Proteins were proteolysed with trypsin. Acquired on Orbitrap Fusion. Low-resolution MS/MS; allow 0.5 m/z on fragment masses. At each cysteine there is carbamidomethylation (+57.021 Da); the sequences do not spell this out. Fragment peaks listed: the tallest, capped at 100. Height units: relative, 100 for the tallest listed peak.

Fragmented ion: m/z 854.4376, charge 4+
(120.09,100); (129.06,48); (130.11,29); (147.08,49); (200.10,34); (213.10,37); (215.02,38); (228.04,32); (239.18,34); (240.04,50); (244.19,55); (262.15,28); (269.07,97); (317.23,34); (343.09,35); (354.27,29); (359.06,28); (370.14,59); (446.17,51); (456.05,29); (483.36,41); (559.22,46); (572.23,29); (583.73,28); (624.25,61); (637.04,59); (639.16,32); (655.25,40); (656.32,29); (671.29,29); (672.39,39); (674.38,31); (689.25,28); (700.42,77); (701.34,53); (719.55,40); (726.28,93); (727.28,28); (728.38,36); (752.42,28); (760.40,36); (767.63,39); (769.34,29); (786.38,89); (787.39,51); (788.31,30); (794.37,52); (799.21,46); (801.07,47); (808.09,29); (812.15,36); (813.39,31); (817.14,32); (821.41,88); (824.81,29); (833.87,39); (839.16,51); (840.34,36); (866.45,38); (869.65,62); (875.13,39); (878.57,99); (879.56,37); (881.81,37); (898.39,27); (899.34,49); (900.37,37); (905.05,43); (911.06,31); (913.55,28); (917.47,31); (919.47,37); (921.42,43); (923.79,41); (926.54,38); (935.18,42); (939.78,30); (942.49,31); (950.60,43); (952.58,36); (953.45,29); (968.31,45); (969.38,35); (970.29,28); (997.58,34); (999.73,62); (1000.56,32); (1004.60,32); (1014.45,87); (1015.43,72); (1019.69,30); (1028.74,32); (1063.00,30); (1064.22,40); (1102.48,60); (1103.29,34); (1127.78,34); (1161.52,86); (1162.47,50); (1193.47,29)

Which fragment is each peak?
* 120.09 = imm(F)
* 878.57 = b16^2+
* 269.07 = b2
* 726.28 = b7
* 786.38 = y7
* 821.41 = b15^2+
* 1014.45 = y9
* 1161.52 = y10
* 1015.43 = y9 iso1
* 370.14 = b3
* 787.39 = y7 iso1
* 446.17 = y4
* 1162.47 = y10 iso1
* 147.08 = y1
* 899.34 = y8
* 129.06 = y1-18
* 559.22 = y5
* 968.31 = b9
* 935.18 = b17^2+
* 655.25 = b6
* 672.39 = y6
* 969.38 = b9 iso1
* 317.23 = y3
* 228.04 = y2-18
* 769.34 = y7-17
* 727.28 = b7 iso1

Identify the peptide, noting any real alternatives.
MHTLTAAIEMDKLDANLEQQFDLNLIEAVK
Match confidence: 0.99

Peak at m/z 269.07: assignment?
m/z 269.07 corresponds to b2, i.e. the first 2 residues (MH), charge 1+.

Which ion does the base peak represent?
The annotation at m/z 120.09 is imm(F), which stands for the immonium ion of phenylalanine.

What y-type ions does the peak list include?
y1, y3, y4, y5, y6, y7, y8, y9 and y10.